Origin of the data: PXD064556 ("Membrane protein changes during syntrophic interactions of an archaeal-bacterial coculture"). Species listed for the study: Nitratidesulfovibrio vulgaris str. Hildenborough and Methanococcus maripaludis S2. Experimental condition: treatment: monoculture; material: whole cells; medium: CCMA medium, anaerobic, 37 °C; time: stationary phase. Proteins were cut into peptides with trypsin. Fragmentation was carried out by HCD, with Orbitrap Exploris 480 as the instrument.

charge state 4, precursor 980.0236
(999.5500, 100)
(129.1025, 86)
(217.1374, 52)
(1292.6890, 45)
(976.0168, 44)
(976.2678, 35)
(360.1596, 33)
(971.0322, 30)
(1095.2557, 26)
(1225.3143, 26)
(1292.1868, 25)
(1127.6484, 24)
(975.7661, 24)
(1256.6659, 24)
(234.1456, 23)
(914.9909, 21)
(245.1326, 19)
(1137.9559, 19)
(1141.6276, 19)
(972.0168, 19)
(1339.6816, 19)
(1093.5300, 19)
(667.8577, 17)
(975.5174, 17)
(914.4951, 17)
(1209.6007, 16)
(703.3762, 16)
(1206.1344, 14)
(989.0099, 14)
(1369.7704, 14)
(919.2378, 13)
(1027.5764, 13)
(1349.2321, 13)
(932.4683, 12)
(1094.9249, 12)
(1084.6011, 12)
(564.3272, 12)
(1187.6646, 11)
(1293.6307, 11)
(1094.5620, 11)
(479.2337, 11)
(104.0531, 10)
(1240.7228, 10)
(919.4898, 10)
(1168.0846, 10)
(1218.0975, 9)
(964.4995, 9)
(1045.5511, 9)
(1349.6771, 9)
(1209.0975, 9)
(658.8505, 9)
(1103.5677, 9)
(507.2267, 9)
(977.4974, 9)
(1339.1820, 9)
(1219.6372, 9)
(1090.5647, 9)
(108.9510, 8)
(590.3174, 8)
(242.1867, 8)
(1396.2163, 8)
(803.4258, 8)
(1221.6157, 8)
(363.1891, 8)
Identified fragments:
104.0531,imm M
129.1025,y1-H2O
217.1374,a2
234.1456,y2
242.1867,int(KI)
245.1326,b2
360.1596,b3
363.1891,y3
479.2337,a4
507.2267,b4
564.3272,y10++
590.3174,y5
658.8505,b11-H2O++
667.8577,b11++
703.3762,b12++
803.4258,y7
914.4951,y16++
914.9909,y16++ 13C
932.4683,b16++
971.0322,y17++
975.5174,precursor-H2O++++
975.7661,precursor-NH3++++
976.0168,precursor-NH3++++ 13C
976.2678,precursor-NH3++++ 13C2
989.0099,b17++
999.5500,y9
1027.5764,y18++
1045.5511,b18++
1084.6011,y19++
1093.5300,b9
1094.5620,b19-NH3++
1094.9249,y29+++
1095.2557,y29+++ 13C
1127.6484,y10
1141.6276,y20++
1206.1344,y21++
1209.0975,b21-H2O++
1209.6007,b21-NH3++
1218.0975,b21++
1221.6157,b10
1240.7228,y11
1256.6659,y22++
1292.1868,y23++
1292.6890,y23++ 13C
1339.1820,b23++
1339.6816,b23++ 13C
1369.7704,y12
Plausible peptides:
  MIDFKSELEKIATENNLLDETIEIKPVNVNLESK, probability 0.99
Chemical formula: C172H286N42O59S
Share of listed intensity explained: 83%
From protein: Putative heavy-metal chelation domain-containing protein (MMP0505, Q6LZW8)
Residues: 1-34
Protein's organism: Methanococcus maripaludis
Neutral mass: 3916.065 Da